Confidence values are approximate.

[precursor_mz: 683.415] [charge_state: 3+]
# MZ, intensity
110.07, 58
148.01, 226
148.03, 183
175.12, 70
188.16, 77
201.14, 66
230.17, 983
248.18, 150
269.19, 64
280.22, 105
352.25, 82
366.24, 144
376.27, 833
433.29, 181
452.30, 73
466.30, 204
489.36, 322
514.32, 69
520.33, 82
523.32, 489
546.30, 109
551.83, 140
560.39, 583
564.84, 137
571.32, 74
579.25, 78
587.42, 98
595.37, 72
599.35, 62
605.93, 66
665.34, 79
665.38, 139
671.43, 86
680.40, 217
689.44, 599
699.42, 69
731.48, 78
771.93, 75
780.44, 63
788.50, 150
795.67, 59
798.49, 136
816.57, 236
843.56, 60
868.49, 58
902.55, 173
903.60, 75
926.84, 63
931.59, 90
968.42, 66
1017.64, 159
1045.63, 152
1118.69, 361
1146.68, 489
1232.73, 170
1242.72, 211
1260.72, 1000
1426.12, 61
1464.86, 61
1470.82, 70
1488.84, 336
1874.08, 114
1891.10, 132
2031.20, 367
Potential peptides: {"[TMT6plex]-K[TMT6plex]GSLSNTNVEALK[TMT6plex]": "99%"}
PTMs: a TMT 6/10/11-plex tag on the N-terminus, a TMT 6/10/11-plex tag on K1 and a TMT 6/10/11-plex tag on K13
Monoisotopic mass: 2047.2246 Da
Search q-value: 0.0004
Protein match: Acetyl-coenzyme A thioesterase (Acot12, Q9DBK0)
Fragment ions: 230.17 [cleaved tag], 366.24 [b3(2+)], 376.27 [y1], 466.30 [b5(2+)], 489.36 [y2], 514.32 [b6-H2O(2+)], 523.32 [b6(2+)], 560.39 [y3], 564.84 [b7-H2O(2+)], 587.42 [b1], 671.43 [y4-H2O], 680.40 [b9(2+)], 689.44 [y4], 731.48 [b3], 771.93 [b11-NH3(2+)], 780.44 [b11(2+)], 788.50 [y5], 902.55 [y6], 903.60 [a5], 931.59 [b5], 1017.64 [a6], 1045.63 [b6], 1118.69 [a7], 1146.68 [b7], 1232.73 [a8], 1242.72 [b8-H2O], 1260.72 [b8], 1470.82 [b10-H2O], 1488.84 [b10]

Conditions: Source organism: Mus musculus. Sample conditions: strain: C57BL/6J; genotype: wild type. Cleaved with trypsin. The instrument in this experiment was Orbitrap Fusion Lumos.